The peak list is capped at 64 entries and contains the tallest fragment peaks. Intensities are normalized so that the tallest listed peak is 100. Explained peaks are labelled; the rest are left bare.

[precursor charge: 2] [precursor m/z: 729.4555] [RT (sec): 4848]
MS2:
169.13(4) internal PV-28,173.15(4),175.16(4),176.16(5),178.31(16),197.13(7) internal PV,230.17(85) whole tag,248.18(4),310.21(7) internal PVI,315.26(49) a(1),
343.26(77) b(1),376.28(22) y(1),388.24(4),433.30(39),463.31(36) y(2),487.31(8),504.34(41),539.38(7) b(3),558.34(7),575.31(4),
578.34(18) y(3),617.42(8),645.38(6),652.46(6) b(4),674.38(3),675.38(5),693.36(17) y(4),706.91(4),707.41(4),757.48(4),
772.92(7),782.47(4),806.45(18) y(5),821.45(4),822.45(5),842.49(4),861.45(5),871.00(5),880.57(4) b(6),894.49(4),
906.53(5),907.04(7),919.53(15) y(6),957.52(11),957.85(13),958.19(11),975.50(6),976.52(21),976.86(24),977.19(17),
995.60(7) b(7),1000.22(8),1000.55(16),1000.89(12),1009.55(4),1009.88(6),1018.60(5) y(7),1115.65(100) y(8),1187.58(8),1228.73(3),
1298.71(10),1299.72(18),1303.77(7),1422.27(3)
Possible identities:
#1 (+229.16)-IPVILDDSK(+229.16)	99%
Mods: a TMT 6/10/11-plex tag on the N-terminus and a TMT 6/10/11-plex tag on K9; Formula: C61[13C]8H118N12[15N]2O19; Precursor mass error: +4.0 ppm; Backbone bonds with an ion: 8 of 8; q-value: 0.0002; Neutral mass: 1456.896 Da; Order not fixed by the main ion series: none
Looks chimeric with: (+229.16)-SAVASSENPDK(+229.16)PIALAVERPTYDGVIAGK(+229.16)/5 at m/z 729.41, with b(2) (388.24); y(2) (433.30); b(3) (487.31); y(3) (504.34); y(4) (617.42); b(5) (645.38); b(7) (861.45); b(8) (975.50); b(10) (1187.58)

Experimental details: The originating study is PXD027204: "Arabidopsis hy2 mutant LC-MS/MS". Material from Arabidopsis thaliana was analysed. The sample: strain: Col-4; material: seedlings; genotype: wild type; medium: half-strength Murashige and Skoog, 1% sucrose, agar; fraction: 5. Protease used: trypsin. Measured on Orbitrap Fusion Lumos (HCD).